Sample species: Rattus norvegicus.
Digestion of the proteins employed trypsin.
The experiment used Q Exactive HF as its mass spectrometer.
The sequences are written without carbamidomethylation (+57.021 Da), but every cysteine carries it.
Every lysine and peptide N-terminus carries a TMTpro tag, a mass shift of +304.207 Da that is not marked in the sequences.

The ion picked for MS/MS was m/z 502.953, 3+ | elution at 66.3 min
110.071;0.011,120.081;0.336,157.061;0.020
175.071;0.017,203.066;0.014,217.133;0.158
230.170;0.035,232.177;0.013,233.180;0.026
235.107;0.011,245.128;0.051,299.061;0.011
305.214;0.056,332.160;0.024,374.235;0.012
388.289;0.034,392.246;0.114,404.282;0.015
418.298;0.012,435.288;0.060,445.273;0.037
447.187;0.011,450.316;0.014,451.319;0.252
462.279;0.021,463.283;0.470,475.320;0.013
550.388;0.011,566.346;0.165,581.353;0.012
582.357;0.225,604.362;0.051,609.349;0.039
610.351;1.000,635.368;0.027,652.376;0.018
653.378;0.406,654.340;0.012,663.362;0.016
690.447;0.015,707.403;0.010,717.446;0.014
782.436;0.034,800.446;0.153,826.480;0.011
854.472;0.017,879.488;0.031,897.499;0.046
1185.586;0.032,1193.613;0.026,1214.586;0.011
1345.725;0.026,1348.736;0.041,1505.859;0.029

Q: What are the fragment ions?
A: 120.08 -> immonium F; 175.07 -> SD-CO internal; 203.07 -> SD internal; 217.13 -> FP-CO internal; 235.11 -> FS internal; 245.13 -> FP internal; 305.21 -> tag ion; 332.16 -> PFS internal; 392.25 -> b1+; 435.29 -> a2+; 445.27 -> b2-H2O+; 447.19 -> PFSD internal; 451.32 -> y1+; 463.28 -> b2+; 566.35 -> y2+; 582.36 -> a3+; 610.35 -> b3+; 635.37 -> y3-H2O+; 653.38 -> y3+; 707.40 -> b4+; 782.44 -> y4-H2O+; 800.45 -> y4+; 826.48 -> a5+; 854.47 -> b5+; 879.49 -> y5-H2O+; 897.50 -> y5+

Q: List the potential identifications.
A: SAFPFSDK
ID confidence: 0.99
Lower-ranked matches: none

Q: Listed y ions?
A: y1, y2, y3, y4 and y5.

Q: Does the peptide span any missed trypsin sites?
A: It has none.

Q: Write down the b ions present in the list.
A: b1, b2, b3, b4 and b5.